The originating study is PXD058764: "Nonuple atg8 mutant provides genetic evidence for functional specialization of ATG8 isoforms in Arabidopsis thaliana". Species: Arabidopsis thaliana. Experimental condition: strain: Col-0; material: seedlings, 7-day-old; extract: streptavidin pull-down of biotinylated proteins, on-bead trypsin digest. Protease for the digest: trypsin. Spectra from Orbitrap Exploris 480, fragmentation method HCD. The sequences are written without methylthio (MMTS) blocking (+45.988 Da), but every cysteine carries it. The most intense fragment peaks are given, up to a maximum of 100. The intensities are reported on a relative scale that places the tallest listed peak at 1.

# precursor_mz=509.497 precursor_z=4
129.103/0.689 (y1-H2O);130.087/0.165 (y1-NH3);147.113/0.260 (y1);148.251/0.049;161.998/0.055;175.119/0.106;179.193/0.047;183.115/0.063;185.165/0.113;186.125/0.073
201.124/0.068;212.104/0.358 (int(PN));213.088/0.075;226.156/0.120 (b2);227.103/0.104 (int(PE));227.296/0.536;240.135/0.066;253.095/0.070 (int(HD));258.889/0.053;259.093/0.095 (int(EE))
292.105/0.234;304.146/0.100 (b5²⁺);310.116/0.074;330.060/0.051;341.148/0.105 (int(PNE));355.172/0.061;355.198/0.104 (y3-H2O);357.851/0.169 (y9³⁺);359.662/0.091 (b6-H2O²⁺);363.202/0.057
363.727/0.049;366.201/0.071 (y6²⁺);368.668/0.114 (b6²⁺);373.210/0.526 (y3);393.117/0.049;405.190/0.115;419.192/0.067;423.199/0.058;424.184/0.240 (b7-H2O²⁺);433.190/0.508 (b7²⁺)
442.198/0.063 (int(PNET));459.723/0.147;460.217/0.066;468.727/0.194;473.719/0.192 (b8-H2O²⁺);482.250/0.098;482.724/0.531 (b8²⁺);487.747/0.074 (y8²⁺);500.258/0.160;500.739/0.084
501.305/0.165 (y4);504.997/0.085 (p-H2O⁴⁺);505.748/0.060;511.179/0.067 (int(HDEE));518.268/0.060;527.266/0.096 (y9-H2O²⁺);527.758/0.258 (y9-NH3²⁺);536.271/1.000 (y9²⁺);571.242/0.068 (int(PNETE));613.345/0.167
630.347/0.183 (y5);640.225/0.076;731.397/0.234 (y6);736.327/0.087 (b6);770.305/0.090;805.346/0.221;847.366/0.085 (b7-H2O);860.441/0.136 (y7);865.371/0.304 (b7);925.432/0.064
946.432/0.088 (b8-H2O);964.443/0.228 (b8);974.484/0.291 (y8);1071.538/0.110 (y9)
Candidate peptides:
  PKHDEEEVPNETEKPEK, probability 0.99
Modifications: none
Formula: C86H135N23O34
Intensity explained: 70%
Bond coverage: 12 of 16
Stretches of unproven order: P1-K2, H3-E5, P15-E16